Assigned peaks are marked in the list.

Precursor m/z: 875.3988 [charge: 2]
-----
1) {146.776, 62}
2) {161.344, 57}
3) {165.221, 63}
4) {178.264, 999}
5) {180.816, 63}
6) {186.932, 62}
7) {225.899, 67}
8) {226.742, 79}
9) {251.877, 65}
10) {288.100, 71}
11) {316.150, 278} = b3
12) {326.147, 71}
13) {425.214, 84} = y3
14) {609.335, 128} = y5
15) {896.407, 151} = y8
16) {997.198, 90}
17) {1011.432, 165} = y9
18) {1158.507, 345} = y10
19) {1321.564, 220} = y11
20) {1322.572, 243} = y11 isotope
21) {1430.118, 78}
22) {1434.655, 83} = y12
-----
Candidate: SDILYFDGDDAISYR (near certain, 99%)
Formula: C78H112N18O28; Monoisotopic mass: 1748.7893 Da; Bonds covered: 7 of 14; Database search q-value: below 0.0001; Protein match: Contactin associated protein 1 (CNTNAP1, A0A096P5U7); Residues: 172-186; Measured neutral mass: 1748.783 Da

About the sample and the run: Experimental condition: organism: Papio (baboon). Digest: trypsin. Spectra were recorded on Orbitrap Fusion Lumos using HCD fragmentation.